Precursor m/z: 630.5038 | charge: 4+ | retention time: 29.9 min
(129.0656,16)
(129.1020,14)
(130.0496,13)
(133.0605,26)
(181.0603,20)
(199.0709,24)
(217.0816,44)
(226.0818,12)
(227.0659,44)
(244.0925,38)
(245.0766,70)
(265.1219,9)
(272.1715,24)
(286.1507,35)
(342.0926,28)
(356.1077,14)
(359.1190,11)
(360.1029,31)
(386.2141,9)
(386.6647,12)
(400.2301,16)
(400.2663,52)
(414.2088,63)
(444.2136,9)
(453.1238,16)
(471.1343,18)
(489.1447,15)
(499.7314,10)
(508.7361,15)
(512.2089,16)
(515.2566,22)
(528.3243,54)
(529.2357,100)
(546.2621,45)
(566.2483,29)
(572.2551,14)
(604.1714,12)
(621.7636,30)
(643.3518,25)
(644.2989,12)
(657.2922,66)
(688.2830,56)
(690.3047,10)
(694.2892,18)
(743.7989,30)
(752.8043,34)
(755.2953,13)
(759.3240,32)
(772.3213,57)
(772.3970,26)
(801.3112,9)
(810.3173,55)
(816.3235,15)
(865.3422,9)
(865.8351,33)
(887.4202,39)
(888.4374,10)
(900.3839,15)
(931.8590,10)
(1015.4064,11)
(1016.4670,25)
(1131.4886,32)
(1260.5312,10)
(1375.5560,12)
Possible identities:
#1 REQDQDQDEDEDEDEDQPRK	99%
Formula: C96H147N31O49
Calculated monoisotopic mass: 2517.9964 Da
Cleavages seen: 16 of 19
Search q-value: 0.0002
Residues whose order the peaks leave open: R1-E2, P18-K20
Peaks accounted for: b4 529.2357 | int. DE 245.0766 | b5 657.2922 | b3 414.2088 | b6 772.3213 | y11^2 688.2830 | y13^2 810.3173 | y4 528.3243 | y3 400.2663 | int. DE-28 217.0816 | int. DE-18 227.0659 | y7 887.4202 | int. QD 244.0925 | b2 286.1507 | y12^2 752.8043 | y14-17^2 865.8351 | y9 1131.4886 | int. DED 360.1029 | y10-18^2 621.7636 | y12-18^2 743.7989 | y9^2 566.2483 | int. DED-18 342.0926 | y6 772.3970 | y5 643.3518 | y8 1016.4670 | b4-17 512.2089 | y8^2 508.7361 | b7 900.3839 | int. DEDE 489.1447 | y1-18 129.1020 | b6-17 755.2953 | y11 1375.5560 | b6^2 386.6647 | int. DQD 359.1190 | b8 1015.4064 | y10 1260.5312 | y8-18^2 499.7314 | y15^2 931.8590 | b4^2 265.1219 | a3 386.2141 | y7^2 444.2136 | y14-18^2 865.3422 | y13-18^2 801.3112

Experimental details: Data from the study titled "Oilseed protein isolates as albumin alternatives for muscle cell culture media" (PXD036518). Conditions of this sample: organism: Glycine max; material: soybean protein isolate; extract: alkaline extraction, acid precipitation, soluble at pH 7.2, ultrafiltration 3 kDa. Protein cleavage by trypsin. The fragmentation method was HCD, and the measurements were made on Orbitrap Exploris 480.